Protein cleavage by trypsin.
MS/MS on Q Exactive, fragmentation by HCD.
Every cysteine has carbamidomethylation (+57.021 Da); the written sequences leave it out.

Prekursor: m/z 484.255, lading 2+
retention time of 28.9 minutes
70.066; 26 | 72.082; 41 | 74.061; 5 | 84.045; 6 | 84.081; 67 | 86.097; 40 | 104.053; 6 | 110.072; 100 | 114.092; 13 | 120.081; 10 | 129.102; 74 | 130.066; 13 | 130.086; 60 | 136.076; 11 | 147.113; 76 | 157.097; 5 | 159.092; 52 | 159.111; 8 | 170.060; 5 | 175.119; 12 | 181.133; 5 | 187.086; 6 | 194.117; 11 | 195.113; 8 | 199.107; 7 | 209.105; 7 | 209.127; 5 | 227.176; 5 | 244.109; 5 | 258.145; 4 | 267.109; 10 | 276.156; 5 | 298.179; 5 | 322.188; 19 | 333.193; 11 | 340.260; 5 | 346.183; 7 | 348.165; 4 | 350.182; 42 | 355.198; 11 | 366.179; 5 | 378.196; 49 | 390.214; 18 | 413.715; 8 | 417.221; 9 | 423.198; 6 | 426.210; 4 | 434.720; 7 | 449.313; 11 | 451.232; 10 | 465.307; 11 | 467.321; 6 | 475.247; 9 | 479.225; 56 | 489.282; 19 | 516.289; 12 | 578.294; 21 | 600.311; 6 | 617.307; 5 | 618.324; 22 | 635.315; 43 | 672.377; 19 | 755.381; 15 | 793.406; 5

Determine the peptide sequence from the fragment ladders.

The uncharged mass of the precursor at m/z 484.255 (2+) is 966.495 Da.

For the y series, read from the C-terminus and start from water plus a proton (19.018):
y1 147.113: +128.095 = K
y2 333.193: +186.080 = W
y3 390.214: +57.021 = G
y4 489.282: +99.068 = V
y5 618.324: +129.042 = E
y6 755.381: +137.057 = H
Beyond the last y ion, up to the whole peptide (MH+): 212.12 = a gap that this step does not resolve

b fragments, read from the N-terminus, starting with one proton (1.007):
b ion 350.182: +349.175 = a gap that this step does not resolve
b ion 479.225: +129.043 = E
b ion 578.294: +99.069 = V
b ion 635.315: +57.021 = G
Interval from the last b ion to the full peptide (MH+ less H2O): 314.18 = possibly K + W (order not shown)

Together the steps give [gap 212.12]HEVGWK, with each open stretch written as its mass.

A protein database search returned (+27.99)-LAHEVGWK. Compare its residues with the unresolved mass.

212.12 = (+27.99)-LA (calculated 212.116)
Peptide mass: 966.492 Da (calculated).

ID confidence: good
Peak annotations: 72.082 (Imm-V), 84.045 (Imm-E-H2O), 84.081 (Imm-K-NH3), 86.097 (Imm-L/I), 110.072 (Imm-H), 114.092 (a1), 129.102 (y1-H2O), 130.086 (y1-NH3), 147.113 (y1), 157.097 (int VG), 159.092 (Imm-W), 195.113 (b2-H2O), 209.105 (int AH), 244.109 (int GW), 267.109 (int HE), 322.188 (a3), 333.193 (y2), 348.165 (int HEV-H2O), 350.182 (b3), 366.179 (int HEV), 378.196 (y6++), 390.214 (y3), 413.715 (y7++), 423.198 (int HEVG), 451.232 (a4), 475.247 (precursor-H2O++), 479.225 (b4), 489.282 (y4), 578.294 (b5), 600.311 (y5-H2O), 617.307 (b6-H2O), 618.324 (y5), 635.315 (b6), 755.381 (y6)